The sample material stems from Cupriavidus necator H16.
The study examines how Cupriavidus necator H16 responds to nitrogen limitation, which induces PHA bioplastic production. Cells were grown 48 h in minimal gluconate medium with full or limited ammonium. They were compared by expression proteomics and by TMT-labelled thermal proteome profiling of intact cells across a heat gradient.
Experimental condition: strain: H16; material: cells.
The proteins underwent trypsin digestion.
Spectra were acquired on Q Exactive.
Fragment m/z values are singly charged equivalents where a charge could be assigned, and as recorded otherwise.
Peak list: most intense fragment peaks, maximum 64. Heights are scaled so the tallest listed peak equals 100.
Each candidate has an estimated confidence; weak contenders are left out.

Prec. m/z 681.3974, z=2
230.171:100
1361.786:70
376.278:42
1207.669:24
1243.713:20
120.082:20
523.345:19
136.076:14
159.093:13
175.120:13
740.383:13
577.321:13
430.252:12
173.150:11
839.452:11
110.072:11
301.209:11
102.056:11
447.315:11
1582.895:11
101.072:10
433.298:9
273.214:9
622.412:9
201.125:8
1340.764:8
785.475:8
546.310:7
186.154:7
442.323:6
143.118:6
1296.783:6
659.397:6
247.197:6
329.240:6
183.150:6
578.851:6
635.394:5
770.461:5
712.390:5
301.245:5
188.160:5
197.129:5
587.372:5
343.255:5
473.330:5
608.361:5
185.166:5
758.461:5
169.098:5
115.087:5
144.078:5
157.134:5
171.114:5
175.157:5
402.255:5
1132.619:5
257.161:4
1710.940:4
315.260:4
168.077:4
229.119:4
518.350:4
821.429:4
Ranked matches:
#1 [+229.1629]-AEFYVFK[+229.1629] - 99%
Error: +0.4 ppm
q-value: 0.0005
Taxon: Cupriavidus necator
Observed mass: 1360.780 Da
Order taken from the database: none
Peak identities: 102.06 [E immonium] | 120.08 [F immonium] | 136.08 [Y immonium] | 230.17 [cleaved tag] | 273.21 [a1+] | 301.21 [b1+] | 376.28 [y1+] | 402.26 [a2+] | 430.25 [b2+] | 523.35 [y2+] | 577.32 [b3+] | 622.41 [y3+] | 712.39 [a4+] | 740.38 [b4+] | 785.48 [y4+] | 839.45 [b5+] | 1361.79 [precursor+]